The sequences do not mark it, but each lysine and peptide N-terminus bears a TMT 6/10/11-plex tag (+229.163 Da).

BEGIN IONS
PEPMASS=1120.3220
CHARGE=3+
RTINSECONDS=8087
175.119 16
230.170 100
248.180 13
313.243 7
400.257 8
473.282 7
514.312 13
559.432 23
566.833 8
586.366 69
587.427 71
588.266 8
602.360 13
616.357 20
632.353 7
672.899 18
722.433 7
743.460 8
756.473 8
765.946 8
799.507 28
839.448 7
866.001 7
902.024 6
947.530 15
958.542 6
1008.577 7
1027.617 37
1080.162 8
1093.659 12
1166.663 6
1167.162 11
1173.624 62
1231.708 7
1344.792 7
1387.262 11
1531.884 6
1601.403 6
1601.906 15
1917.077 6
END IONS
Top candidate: KPDIDGFLVGGASLKPEFVDIINAR (confident, 99%)
PTMs: only the fixed ones
Chemical formula: C146[13C]12H255N34[15N]3O42
Mass error: +5.1 ppm
Backbone bonds with an ion: 13 of 24
Source protein: Triosephosphate isomerase (Tpi, P29613)
Position in protein: 222-246
Assigned peaks:
cleaved tag: 230.170
b1: 587.427
y5: 586.366
y10: 1173.624
b5: 1027.617
b3: 799.507
a1: 559.432
b7^2: 616.357
b8^2: 672.899
y1: 175.119
y8: 947.530
b5^2: 514.312
b15^2: 1093.659
y20^2 iso1: 1167.162
int PEFVD: 588.266
y11^2: 765.946
b3^2: 400.257
b7: 1231.708
b9^2: 722.433
y4: 473.282
b8: 1344.792
y13^2: 866.001
y16^2: 958.542
y20^2: 1166.663

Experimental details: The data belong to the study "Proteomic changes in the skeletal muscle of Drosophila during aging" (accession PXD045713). This one is from Drosophila melanogaster. Experimental condition: run type: fraction series; strain: w1118; material: thorax (skeletal muscle), male; mixed conditions: age 1 week and 8 weeks; fraction: 7. Enzymatic digestion was performed using trypsin. The mass spectrometer used was Orbitrap Fusion, with HCD as the fragmentation method.